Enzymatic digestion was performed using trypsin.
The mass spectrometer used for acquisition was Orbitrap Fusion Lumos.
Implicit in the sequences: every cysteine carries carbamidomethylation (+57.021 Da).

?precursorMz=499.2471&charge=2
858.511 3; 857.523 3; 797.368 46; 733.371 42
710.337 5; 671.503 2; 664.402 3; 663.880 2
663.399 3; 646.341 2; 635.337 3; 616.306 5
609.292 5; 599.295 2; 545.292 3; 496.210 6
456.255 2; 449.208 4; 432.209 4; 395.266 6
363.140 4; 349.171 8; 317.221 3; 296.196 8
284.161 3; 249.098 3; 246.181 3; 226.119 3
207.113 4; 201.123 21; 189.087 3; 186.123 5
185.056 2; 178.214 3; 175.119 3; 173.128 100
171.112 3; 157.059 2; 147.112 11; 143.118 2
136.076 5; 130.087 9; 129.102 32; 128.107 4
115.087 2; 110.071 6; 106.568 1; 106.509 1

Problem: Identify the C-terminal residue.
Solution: Lysine, symbol K.

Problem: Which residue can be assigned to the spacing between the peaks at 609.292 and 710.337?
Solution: The interval measures 101.045 and matches threonine (T), residue mass 101.048.

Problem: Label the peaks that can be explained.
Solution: 129.102 is y1-18 | 130.087 is y1-17 | 147.112 is y1 | 173.128 is a2 | 189.087 is int ST | 201.123 is b2 | 349.171 is y3 | 432.209 is y4-64 | 449.208 is int STLM[+15.9949] | 496.210 is y4 | 545.292 is y5-64 | 609.292 is y5 | 646.341 is y6-64 | 710.337 is y6 | 733.371 is y7-64 | 797.368 is y7

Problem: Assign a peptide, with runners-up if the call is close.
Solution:
* SISTLM[+15.9949]SDK | 99%

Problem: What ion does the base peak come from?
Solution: m/z 173.128, ion a2, the first 2 residues (SI), charge 1+, minus CO.

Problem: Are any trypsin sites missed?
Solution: None were missed.

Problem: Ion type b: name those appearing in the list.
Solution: b2.

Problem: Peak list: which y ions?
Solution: y1, y3, y4, y5, y6 and y7.